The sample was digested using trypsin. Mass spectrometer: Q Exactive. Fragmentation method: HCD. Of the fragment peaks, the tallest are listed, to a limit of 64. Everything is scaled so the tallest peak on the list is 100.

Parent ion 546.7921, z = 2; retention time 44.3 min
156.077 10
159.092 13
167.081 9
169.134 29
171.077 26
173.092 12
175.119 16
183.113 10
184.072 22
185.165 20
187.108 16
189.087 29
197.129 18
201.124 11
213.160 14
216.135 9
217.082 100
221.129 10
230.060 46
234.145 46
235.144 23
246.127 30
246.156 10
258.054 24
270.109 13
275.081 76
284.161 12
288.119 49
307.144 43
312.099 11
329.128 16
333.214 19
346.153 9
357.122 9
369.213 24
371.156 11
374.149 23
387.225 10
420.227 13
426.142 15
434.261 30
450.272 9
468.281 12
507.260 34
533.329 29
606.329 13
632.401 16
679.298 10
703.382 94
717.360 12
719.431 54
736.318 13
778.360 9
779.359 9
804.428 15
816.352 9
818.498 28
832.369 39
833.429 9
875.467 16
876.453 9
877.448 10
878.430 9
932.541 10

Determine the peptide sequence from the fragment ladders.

For precursor m/z 546.7921 and charge 2+: neutral mass 1091.570 Da.

Reading the y ions from the C-terminus, with water plus a proton (19.018) as the start:
y2 234.145: +215.127 = a gap that fits K + S (order open)
y3 333.214: +99.069 = V
y4 434.261: +101.047 = T
y5 533.329: +99.068 = V
y6 632.401: +99.072 = V
y7 719.431: +87.030 = S
y8 818.498: +99.067 = V
y9 932.541: +114.043 = N
Last y ion to MH+: 160.04 = C(+57.02)

b series, read from the N-terminus, starting from a proton (1.007):
b2 275.081: +274.074 = a gap that fits C(+57.02) + N (order open)
b3 374.149: +99.068 = V

Reading, N- to C-terminus: C(+57.02)NVSVVTV(215.127 Da) (unresolved stretches are given as masses).

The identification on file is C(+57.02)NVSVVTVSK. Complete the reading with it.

SK accounts for the 215.127 gap (calc. 215.127).
Total: 1091.564 Da calculated, 1091.570 Da from the precursor.

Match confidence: 0.99
Interpreted peaks: [(216.135, "y2-H2O"), (234.145, "y2"), (258.054, "b2-NH3"), (275.081, "b2"), (333.214, "y3"), (346.153, "a3"), (357.122, "b3-NH3"), (374.149, "b3"), (387.225, "int(SVVT)"), (434.261, "y4"), (533.329, "y5"), (632.401, "y6"), (719.431, "y7"), (818.498, "y8"), (932.541, "y9")]